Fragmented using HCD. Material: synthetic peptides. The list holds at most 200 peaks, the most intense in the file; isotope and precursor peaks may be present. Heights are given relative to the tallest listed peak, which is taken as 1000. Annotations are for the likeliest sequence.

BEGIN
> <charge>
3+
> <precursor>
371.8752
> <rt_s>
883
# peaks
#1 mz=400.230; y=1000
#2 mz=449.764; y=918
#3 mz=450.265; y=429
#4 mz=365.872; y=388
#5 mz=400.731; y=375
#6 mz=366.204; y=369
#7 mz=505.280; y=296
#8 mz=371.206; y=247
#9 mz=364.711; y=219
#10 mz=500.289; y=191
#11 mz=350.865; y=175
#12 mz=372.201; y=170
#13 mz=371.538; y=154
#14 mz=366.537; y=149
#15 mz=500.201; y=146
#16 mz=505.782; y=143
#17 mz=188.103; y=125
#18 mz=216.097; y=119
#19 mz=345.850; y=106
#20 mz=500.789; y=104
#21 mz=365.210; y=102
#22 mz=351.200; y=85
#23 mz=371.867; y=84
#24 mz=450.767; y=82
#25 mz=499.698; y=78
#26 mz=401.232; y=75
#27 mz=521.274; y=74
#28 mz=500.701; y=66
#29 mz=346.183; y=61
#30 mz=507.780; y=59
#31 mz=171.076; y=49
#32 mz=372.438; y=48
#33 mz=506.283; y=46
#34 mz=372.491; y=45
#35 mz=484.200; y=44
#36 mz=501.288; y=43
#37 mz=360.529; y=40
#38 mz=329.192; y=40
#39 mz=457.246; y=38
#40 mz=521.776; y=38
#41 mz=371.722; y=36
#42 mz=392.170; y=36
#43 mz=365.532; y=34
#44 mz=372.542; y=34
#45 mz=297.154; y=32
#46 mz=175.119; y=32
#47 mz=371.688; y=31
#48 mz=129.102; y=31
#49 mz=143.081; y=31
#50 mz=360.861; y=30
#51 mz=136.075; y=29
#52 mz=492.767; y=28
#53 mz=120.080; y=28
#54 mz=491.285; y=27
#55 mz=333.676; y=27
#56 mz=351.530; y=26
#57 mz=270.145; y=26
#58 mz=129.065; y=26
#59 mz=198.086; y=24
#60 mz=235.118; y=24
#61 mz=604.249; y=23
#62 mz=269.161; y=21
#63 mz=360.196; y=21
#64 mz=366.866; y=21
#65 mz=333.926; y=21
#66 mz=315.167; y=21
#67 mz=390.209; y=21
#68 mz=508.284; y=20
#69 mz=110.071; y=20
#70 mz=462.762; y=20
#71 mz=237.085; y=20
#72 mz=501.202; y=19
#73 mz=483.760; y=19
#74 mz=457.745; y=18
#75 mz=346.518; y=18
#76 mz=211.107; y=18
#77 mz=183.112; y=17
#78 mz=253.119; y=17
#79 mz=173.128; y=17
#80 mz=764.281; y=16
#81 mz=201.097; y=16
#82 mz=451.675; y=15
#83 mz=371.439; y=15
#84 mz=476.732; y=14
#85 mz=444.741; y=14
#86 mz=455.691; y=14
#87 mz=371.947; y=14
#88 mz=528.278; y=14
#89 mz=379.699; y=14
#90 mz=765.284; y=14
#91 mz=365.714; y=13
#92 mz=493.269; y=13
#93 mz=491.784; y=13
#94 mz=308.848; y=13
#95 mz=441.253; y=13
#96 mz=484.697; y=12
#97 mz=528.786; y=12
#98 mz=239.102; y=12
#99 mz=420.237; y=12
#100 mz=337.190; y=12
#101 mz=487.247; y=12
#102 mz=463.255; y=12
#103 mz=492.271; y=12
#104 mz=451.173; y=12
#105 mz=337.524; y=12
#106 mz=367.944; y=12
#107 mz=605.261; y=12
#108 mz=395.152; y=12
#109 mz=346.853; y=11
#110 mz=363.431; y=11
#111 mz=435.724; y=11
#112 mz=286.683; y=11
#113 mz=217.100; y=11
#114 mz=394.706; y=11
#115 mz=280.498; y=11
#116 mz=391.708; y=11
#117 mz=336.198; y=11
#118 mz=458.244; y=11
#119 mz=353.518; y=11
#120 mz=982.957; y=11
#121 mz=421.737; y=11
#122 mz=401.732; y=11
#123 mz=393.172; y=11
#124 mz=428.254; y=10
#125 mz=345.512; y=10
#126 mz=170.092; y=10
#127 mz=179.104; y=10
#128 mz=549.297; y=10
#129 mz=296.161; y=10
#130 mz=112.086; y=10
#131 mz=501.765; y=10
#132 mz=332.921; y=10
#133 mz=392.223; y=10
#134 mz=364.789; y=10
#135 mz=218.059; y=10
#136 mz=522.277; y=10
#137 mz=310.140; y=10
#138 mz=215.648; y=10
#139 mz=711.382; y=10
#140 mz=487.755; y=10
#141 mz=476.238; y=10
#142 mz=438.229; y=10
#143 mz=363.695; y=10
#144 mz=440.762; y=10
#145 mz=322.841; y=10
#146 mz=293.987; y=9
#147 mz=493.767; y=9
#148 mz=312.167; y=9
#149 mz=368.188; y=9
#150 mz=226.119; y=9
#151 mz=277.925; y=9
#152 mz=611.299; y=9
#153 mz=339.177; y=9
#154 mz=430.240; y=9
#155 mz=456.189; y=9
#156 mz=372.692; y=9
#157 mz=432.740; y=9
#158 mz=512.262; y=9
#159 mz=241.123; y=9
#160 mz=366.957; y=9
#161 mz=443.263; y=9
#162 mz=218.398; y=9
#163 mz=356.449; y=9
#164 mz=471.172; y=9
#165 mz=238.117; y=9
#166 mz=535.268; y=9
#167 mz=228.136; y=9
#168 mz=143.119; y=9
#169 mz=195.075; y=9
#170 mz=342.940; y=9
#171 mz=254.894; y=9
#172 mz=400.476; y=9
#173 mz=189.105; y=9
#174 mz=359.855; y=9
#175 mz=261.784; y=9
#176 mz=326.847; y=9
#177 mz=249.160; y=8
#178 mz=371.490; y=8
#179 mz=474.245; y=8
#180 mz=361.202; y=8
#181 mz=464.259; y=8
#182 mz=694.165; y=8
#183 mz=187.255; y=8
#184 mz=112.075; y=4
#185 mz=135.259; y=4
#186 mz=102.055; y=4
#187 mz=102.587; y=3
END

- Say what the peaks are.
  112.09 immonium R-NH3, 129.07 AG internal, 175.12 y1, 188.10 a2, 189.11 a2 isotope, 198.09 b2-H2O, 216.10 b2, 217.10 b2 isotope, 228.14 VAG internal, 297.15 b3-H2O, 312.17 y3-NH3, 315.17 b3, 329.19 y3, 336.20 y6++, 364.71 y7++, 365.21 y7++ isotope, 365.71 y7++ 2nd isotope, 365.87 precursor-H2O+++, 366.20 precursor-H2O+++ isotope, 366.54 precursor-H2O+++ 2nd isotope, 372.20 AGSR internal, 400.23 y8++, 400.73 y8++ isotope, 401.23 y8++ 2nd isotope, 401.73 y8++ 3rd isotope, 432.74 b9-H2O++, 440.76 y9-H2O++, 441.25 y9-NH3++, 449.76 y9++, 450.27 y9++ isotope, 450.77 y9++ 2nd isotope, 491.29 y10-H2O++, 491.78 y10-H2O++ isotope, 500.29 y10++, 500.79 y10++ isotope, 501.29 y10++ 2nd isotope, 711.38 y7-NH3

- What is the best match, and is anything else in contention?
  NTVAGSRVPGR (very high, 99%)

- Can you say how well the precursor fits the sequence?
  Computed m/z 371.8756, giving -1.2 ppm error.

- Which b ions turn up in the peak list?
  b2 and b3.

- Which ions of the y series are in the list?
  y1, y3, y6, y7, y8, y9 and y10.

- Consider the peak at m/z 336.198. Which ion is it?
  Ion y6++ is the peak at m/z 336.198: the last 6 residues (SRVPGR), charge 2+.